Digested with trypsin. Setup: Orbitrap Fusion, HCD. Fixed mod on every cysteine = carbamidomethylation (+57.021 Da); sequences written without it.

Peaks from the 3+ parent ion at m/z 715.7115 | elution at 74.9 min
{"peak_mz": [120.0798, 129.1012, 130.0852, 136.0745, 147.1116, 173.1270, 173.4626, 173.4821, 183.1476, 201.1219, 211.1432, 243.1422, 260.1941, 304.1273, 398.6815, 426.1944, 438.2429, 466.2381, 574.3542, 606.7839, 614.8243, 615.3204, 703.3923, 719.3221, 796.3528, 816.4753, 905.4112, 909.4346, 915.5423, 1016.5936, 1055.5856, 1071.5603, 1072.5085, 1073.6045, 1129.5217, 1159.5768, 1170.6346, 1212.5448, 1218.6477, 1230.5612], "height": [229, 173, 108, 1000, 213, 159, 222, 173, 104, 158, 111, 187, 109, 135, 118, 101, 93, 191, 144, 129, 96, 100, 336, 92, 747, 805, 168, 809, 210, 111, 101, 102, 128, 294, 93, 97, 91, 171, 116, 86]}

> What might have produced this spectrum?
AGSHITGGDIYGTVLENSLIK (0.99)

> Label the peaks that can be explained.
129.1012 = y1-H2O+, 130.0852 = y1-NH3+, 136.0745 = immonium Y, 147.1116 = y1+, 173.1270 = int. TV-CO, 201.1219 = int. TV, 260.1941 = y2+, 398.6815 = b9++, 438.2429 = a5+, 466.2381 = b5+, 574.3542 = y5+, 606.7839 = b13-H2O++, 703.3923 = y6+, 796.3528 = b9+, 816.4753 = y7+, 909.4346 = b10+, 915.5423 = y8+, 1016.5936 = y9+, 1055.5856 = y10-H2O+, 1072.5085 = b11+, 1073.6045 = y10+, 1129.5217 = b12+, 1212.5448 = b13-H2O+, 1218.6477 = y11-H2O+, 1230.5612 = b13+

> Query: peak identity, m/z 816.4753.
The ion at m/z 816.4753 is y7+, corresponding to the last 7 residues (LENSLIK), charge 1+.

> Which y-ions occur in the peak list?
y1, y2, y5, y6, y7, y8, y9 and y10.